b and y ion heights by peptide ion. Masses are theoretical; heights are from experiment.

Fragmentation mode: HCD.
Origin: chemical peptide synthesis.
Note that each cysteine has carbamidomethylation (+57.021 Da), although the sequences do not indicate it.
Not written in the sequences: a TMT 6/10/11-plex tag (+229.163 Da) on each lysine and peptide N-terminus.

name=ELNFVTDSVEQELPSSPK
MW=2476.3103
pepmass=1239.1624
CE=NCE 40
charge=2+
#m/z;norm. int.;label
359.21;539;b(1)
376.28;310;y(1)
472.30;300;b(2)
473.33;999;y(2)
560.36;230;y(3)
586.34;709;b(3)
647.39;80;y(4)
733.41;609;b(4)
744.45;819;y(5)
832.48;370;b(5)
857.53;130;y(6)
933.52;110;b(6)
986.57;40;y(7)
1048.55;400;b(7)
1114.63;30;y(8)
1135.58;190;b(8)
1234.65;90;b(9)
1243.67;30;y(9)
1363.69;120;b(10)
1429.77;20;y(11)
1491.75;30;b(11)
1620.80;60;b(12)
1733.88;20;b(13)

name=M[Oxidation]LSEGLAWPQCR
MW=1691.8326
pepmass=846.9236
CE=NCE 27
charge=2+
#m/z;norm. int.;label
175.12;290;y(1)
335.15;140;y(2)
377.21;470;b(1)
490.29;220;b(2)
560.26;999;y(4)
577.32;90;b(3)
706.36;230;b(4)
746.34;270;y(5)
763.39;90;b(5)
817.38;260;y(6)
876.47;130;b(6)
930.46;130;y(7)
947.51;350;b(7)
987.48;529;y(8)
1116.53;150;y(9)
1133.59;360;b(8)
1203.56;280;y(10)
1316.64;310;y(11)

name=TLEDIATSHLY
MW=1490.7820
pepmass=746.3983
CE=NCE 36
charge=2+
#m/z;norm. int.;label
182.08;20;y(1)
295.17;30;y(2)
331.22;80;b(1)
432.22;80;y(3)
444.30;60;b(2)
519.26;20;y(4)
573.34;110;b(3)
599.32;50;b(9)++
620.30;10;y(5)
655.86;30;b(10)++
688.37;999;b(4)
691.34;10;y(6)
801.46;509;b(5)
804.43;20;y(7)
872.49;519;b(6)
973.54;340;b(7)
1060.57;400;b(8)

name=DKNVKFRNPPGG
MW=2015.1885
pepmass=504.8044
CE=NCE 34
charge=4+
#m/z;norm. int.;label
230.11;285;y(3)
327.17;999;y(4)
345.20;143;b(1)
424.95;428;b(5)+++
473.97;143;b(6)+++
526.00;428;b(7)+++
558.01;428;y(11)+++
564.02;571;b(8)+++

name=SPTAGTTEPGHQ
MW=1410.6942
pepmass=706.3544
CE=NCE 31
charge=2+
#m/z;norm. int.;label
147.08;50;y(1)
284.14;340;y(2)
317.20;210;b(1)
341.16;60;y(3)
438.21;999;y(4)
515.30;40;b(3)
567.25;30;y(5)
586.34;60;b(4)
633.32;500;b(11)++
643.36;40;b(5)
668.30;20;y(6)
744.41;90;b(6)
826.37;20;y(8)
845.46;130;b(7)
897.41;10;y(9)
974.50;899;b(8)
1071.55;20;b(9)
1095.51;70;y(11)
1128.57;230;b(10)
1265.63;10;b(11)

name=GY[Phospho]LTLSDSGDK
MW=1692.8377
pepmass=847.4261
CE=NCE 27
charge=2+
#m/z;norm. int.;label
287.19;60;b(1)
376.28;999;y(1)
491.30;40;y(2)
530.22;80;b(2)
548.32;70;y(3)
635.36;839;y(4)
643.31;110;b(3)
744.35;70;b(4)
750.38;110;y(5)
837.42;300;y(6)
857.44;160;b(5)
944.47;50;b(6)
950.50;110;y(7)
1051.55;120;y(8)
1059.50;569;b(7)
1164.63;70;y(9)
1318.58;509;b(10)
1407.66;50;y(10)

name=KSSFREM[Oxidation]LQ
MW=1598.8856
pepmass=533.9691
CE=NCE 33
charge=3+
#m/z;norm. int.;label
147.08;999;y(1)
260.16;269;y(2)
294.22;333;b(1)++
337.73;205;b(2)++
381.25;128;b(3)++
407.20;26;y(3)
454.78;154;b(4)++
532.83;102;b(5)++
597.36;102;b(6)++
670.87;102;b(7)++
727.42;141;b(8)++
1013.47;64;y(8)